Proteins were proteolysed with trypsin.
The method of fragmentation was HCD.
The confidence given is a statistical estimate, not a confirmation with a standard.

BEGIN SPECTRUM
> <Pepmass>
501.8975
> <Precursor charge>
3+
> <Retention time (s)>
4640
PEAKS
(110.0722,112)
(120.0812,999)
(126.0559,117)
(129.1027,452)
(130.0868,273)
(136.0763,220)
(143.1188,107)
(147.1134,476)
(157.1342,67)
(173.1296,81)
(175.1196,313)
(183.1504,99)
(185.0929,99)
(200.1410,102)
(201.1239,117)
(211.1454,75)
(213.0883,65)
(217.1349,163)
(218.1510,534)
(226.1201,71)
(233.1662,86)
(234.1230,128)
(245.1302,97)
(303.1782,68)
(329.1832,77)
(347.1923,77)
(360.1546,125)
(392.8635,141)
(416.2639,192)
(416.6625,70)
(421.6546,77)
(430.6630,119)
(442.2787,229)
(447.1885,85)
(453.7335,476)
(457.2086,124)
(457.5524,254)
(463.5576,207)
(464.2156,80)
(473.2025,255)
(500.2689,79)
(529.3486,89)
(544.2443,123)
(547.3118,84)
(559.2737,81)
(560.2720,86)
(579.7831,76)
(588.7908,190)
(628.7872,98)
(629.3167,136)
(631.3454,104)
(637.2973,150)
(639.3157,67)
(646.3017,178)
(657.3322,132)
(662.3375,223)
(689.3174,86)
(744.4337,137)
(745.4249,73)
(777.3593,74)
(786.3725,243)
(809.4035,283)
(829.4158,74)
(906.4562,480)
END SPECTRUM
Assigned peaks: y1 = 175.1196, y2 = 303.1782, y3 = 416.2639, y4 = 529.3486, y8^2 = 560.2720, y9^2 = 588.7908, y9^3 = 392.8635, y10^2 = 646.3017, y11^3 = 463.5576, b2 = 213.0883, y9-18^2 = 579.7831, y10-18^2 = 637.2973, a2 = 185.0929, immonium F = 120.0812, immonium Y = 136.0763
Interpretation: DPDGYLFEILQR + a calcium ion in place of two protons (+37.947 Da) (site open)
P(correct): 90%
Other contenders: none
Measured neutral mass: 1502.671 Da